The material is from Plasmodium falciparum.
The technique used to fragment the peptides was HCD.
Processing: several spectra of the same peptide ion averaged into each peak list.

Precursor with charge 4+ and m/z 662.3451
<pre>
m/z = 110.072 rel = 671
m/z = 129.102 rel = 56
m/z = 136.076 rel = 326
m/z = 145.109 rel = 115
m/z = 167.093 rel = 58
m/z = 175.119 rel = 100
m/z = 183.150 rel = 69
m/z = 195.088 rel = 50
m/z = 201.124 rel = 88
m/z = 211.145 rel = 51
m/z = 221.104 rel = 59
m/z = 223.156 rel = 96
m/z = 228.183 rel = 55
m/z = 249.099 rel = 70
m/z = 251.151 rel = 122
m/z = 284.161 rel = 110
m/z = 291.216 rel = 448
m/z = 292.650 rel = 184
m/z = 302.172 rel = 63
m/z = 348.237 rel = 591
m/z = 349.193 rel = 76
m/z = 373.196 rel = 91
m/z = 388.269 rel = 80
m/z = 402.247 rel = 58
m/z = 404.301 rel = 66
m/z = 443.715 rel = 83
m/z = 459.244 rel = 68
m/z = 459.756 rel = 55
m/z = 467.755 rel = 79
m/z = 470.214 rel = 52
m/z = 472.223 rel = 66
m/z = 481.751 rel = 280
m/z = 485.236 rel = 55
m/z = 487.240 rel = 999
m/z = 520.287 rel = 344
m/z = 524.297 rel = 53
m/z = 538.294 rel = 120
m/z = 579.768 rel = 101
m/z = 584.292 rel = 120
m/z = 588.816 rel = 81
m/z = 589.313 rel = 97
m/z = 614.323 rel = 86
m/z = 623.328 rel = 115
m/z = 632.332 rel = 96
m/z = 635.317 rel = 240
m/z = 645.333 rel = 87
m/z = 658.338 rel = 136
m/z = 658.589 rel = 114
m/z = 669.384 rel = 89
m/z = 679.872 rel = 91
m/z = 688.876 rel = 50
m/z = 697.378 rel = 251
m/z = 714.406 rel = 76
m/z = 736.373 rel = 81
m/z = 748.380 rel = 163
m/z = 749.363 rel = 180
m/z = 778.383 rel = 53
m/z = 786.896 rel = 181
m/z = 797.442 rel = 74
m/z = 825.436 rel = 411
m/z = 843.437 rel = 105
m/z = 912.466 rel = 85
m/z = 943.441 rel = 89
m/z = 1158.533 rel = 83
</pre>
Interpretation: (itraq4)-GGNNPLQHLTSLLSQGHNNGDGK(itraq4) [very high]
Mods: an iTRAQ 4-plex tag on the N-terminus and an iTRAQ 4-plex tag on K23
Share of listed intensity explained: 66%
Peak assignments: 487.240 (b4) | 110.072 (immonium H) | 348.237 (y2) | 291.216 (y1) | 825.436 (b7) | 520.287 (y4) | 481.751 (b8^2+) | 697.378 (b6) | 748.380 (y6) | 251.151 (int HL) | 538.294 (b9^2+) | 584.292 (b5) | 623.328 (b11-H2O^2+) | 145.109 (tag ion) | 284.161 (int LTS-H2O) | 589.313 (b10^2+ M+1) | 632.332 (b11^2+) | 223.156 (int HL-CO) | 679.872 (b12-H2O^2+) | 373.196 (b3) | 669.384 (a6) | 201.124 (int SL) | 588.816 (b10^2+) | 797.442 (a7) | 183.150 (int PL-CO) | 459.244 (a4) | 302.172 (int LTS) | 167.093 (int GH-CO) | 470.214 (b4-NH3) | 211.145 (int PL) | 688.876 (b12^2+) | 195.088 (int GH)